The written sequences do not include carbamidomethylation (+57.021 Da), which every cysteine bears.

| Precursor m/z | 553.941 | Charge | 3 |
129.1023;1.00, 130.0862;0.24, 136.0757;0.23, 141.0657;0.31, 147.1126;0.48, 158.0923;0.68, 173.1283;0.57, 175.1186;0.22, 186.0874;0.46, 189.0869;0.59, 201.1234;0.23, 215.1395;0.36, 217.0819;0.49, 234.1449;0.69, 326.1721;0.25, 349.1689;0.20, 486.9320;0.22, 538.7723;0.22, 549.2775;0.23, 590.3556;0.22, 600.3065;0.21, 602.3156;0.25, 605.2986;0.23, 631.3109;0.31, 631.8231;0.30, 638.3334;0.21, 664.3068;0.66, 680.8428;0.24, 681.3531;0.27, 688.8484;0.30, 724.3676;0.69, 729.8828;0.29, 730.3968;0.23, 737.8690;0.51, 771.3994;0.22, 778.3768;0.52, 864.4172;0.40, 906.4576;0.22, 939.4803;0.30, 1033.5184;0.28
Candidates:
#1 NANVNAHYADLKDSK, 0.99
Modifications: none
Chemical formula: C70H110N22O25
Calculated mass: 1658.8012 Da
Bonds covered: 9 of 14
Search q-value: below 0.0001
Stretches of unproven order: N1-A2, N5-A6, Y8-D10, L11-K12
Annotated peaks: 129.10 y1-H2O, 130.09 y1-NH3, 136.08 immonium Y, 147.11 y1, 158.09 a2, 186.09 b2, 234.14 y2, 349.17 y3, 538.77 y9²⁺, 590.36 y5, 631.31 y11²⁺, 680.84 y12²⁺, 737.87 y13²⁺, 939.48 y8

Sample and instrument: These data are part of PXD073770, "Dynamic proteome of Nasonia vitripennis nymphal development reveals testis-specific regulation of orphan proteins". Organism: Nasonia vitripennis. The proteins were cleaved with trypsin. The instrument in this experiment was Q Exactive HF.